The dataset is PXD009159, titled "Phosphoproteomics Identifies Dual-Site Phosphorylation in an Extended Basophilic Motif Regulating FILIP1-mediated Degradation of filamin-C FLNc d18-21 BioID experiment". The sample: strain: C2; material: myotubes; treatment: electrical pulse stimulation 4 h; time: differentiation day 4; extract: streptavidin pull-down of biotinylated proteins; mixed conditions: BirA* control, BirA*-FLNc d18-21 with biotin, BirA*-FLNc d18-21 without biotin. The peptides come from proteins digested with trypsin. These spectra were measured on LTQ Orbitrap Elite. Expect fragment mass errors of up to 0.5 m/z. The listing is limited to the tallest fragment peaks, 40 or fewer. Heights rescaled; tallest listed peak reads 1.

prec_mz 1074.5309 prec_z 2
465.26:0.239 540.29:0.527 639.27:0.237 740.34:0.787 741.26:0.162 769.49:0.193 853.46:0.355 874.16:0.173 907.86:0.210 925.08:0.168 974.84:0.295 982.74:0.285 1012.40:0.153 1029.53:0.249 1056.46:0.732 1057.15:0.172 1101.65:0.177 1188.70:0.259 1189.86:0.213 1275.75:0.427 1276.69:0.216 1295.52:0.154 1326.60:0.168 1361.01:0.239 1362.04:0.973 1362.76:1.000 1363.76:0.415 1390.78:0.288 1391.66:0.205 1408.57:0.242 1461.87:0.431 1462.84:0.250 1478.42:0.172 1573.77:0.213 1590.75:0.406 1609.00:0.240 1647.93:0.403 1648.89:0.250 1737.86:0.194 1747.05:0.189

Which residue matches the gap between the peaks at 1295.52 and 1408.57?
The peaks are 113.05 apart, matching leucine or isoleucine (L/I) with residue mass 113.08.

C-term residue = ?
Lysine (K)

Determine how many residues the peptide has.
The peptide is 20 residues long.

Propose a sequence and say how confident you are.
AENSVGEVSSSTFLTVQEQK(+8.01)
Certainty: firm, 99%

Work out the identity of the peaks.
y4 540.29; y5 639.27; y6 740.34; y6 isotope 741.26; b8-NH3 769.49; y7 853.46; y16++ 874.16; y18++ 974.84; b11-H2O 1029.53; y9 1101.65; y10 1188.70; y10 isotope 1189.86; y11 1275.75; y11 isotope 1276.69; b13 1295.52; y12 1362.76; y12 isotope 1363.76; b14-H2O 1390.78; b14 1408.57; y13 1461.87; y13 isotope 1462.84; y14-NH3 1573.77; y14 1590.75; b16 1609.00; y15 1647.93; y15 isotope 1648.89; y16 1747.05

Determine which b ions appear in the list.
b13, b14 and b16.

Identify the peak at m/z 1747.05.
m/z 1747.05 corresponds to y16, i.e. the last 16 residues (VGEVSSSTFLTVQEQK), charge 1+.

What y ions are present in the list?
y4, y5, y6, y7, y9, y10, y11, y12, y13, y14, y15, y16 and y18.